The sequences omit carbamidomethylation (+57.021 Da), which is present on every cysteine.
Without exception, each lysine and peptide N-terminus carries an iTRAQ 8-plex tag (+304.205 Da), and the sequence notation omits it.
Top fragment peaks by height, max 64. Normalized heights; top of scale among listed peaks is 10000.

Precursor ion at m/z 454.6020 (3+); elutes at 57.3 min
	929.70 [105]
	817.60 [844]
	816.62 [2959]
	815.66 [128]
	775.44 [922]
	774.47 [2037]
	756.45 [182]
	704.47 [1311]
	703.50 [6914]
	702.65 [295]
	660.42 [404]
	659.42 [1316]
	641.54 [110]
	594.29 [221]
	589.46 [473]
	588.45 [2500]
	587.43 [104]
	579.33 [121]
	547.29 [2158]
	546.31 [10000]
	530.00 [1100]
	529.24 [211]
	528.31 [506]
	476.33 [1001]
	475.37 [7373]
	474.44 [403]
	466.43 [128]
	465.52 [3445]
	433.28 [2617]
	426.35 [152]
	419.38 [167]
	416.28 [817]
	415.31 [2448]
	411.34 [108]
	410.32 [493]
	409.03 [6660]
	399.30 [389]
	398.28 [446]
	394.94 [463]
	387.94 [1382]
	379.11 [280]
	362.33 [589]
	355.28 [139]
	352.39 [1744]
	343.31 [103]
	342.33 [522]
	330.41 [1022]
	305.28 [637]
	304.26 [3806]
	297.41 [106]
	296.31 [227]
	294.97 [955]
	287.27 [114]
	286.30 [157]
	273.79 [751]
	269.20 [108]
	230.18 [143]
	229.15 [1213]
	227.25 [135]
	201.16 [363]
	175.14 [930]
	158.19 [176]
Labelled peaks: 175.14 y1 +R, 304.26 y2 +E, 433.28 y3 +E, 546.31 y4 +I, 273.79 y4++, 659.42 y5 +L, 330.41 y5++, 774.47 y6 +D, 387.94 y6++, 362.33 b1 +G, 475.37 b2 +I, 588.45 b3 +I, 294.97 b3++, 703.50 b4 +D, 352.39 b4++, 816.62 b5 +L, 409.03 b5++, 929.70 b6 +I, 465.52 b6++, 530.00 b7++ +E, 415.31 y3-H2O, 528.31 y4-H2O, 476.33 b2 13C, 529.24 y4-H2O 13C, 547.29 y4 13C, 589.46 b3 13C, 660.42 y5 13C, 704.47 b4 13C, 775.44 y6 13C, 817.60 b5 13C
Ranking: {"GIIDLIEER": "99%"}
Modified residues: only the fixed ones | Elemental formula: C53[13C]7H104N15[15N]O19 | Theoretical neutral mass: 1360.7869 Da | Precursor error: -2.0 ppm | Explained intensity: 88% | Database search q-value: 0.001 | From protein: Elongation factor G, mitochondrial (Gfm1, Q07803) | Location: 214-222 | Measured neutral mass: 1360.784 Da | Stretches of unproven order: none

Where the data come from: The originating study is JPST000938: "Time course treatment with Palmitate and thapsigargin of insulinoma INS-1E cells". The sample comes from Rattus rattus. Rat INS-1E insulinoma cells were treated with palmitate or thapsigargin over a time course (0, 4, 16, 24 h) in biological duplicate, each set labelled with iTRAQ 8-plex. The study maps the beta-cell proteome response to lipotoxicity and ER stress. Conditions of this sample: material: INS-1E insulinoma cells; strain: INS-1E. Digestion: trypsin. Fragmentation was carried out by CID, with LTQ Orbitrap Velos as the instrument. MS2 resolution: low (0.5 m/z tolerance).